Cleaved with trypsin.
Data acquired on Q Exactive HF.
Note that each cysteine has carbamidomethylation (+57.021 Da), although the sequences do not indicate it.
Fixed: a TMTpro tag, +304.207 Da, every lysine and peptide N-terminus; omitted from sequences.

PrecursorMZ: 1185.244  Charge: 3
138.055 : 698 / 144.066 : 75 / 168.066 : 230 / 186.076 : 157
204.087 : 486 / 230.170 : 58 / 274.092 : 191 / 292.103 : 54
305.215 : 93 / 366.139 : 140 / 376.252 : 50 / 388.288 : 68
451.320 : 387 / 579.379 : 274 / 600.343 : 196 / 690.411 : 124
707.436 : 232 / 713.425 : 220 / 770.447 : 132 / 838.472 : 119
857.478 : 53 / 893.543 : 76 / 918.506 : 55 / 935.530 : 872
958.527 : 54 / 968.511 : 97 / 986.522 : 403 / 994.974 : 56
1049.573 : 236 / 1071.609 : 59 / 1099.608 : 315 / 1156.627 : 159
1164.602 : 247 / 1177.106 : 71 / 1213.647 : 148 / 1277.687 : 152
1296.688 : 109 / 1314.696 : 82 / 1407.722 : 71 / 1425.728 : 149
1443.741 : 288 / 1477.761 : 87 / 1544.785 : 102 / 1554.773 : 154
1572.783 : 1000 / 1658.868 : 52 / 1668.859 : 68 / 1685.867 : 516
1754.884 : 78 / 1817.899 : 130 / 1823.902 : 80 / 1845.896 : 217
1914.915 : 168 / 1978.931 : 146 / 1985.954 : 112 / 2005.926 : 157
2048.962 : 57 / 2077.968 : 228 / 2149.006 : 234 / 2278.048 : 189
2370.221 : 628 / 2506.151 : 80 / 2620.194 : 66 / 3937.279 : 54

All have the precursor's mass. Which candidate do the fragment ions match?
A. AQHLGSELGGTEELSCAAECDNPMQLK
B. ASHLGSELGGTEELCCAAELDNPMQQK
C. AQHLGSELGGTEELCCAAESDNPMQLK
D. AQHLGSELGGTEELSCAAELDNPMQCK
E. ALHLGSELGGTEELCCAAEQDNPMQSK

ASHLGSELGGTEELCCAAELDNPMQQK, choice B. Series b and y, matched ions: 2 for A, 24 for B, 2 for C, 2 for D and 2 for E.

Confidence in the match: confident, 99%
Labelled peaks: intact tag at 305.215; b1 at 376.252; y1 at 451.320; y2 at 579.379; b3 at 600.343; y3-NH3 at 690.411; y3 at 707.436; b4 at 713.425; b5 at 770.447; y4 at 838.472; b6 at 857.478; y5-NH3 at 918.506; y5 at 935.530; a7 at 958.527; b7-H2O at 968.511; b7 at 986.522; y6 at 1049.573; a8 at 1071.609; b8 at 1099.608; b9 at 1156.627; y7 at 1164.602; b10 at 1213.647; y8 at 1277.687; b11-H2O at 1296.688; b11 at 1314.696; b12-H2O at 1425.728; b12 at 1443.741; y10 at 1477.761; a13 at 1544.785; b13-H2O at 1554.773; b13 at 1572.783; b14 at 1685.867; a15 at 1817.899; b15 at 1845.896; b16 at 2005.926